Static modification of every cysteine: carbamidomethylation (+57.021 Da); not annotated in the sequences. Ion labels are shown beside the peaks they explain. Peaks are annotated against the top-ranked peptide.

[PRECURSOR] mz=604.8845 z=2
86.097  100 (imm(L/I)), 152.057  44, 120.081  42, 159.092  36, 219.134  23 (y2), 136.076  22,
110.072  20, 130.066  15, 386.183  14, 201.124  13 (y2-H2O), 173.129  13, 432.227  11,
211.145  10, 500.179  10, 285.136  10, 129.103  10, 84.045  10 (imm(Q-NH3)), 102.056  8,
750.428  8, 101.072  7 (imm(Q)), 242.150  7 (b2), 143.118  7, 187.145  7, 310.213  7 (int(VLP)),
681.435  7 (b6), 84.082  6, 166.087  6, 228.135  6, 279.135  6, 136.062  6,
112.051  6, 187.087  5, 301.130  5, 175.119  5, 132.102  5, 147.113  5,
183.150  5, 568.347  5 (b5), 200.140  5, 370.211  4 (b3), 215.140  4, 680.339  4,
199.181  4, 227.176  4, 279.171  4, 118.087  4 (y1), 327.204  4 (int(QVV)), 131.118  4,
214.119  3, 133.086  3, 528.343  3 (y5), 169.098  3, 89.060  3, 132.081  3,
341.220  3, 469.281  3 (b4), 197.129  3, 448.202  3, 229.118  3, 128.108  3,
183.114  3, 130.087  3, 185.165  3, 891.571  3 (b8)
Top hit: LQQVVLPLVTV [95%]
Mods: none | Monoisotopic mass: 1207.7540 Da | Source protein: Chymopasin (Ctrl, Q9ER05) | Species: Mus musculus | Order not fixed by the main ion series: L1-Q2, P7-L8

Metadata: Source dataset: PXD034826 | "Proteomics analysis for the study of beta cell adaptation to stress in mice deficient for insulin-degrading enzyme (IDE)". The origin of the sample is Mus musculus. Conditions of this sample: strain: NOD; material: pancreatic islets. Enzymatic digestion was performed using trypsin. The data come from timsTOF. Where isotope peaks gave a fragment's charge, it was converted to its singly charged m/z.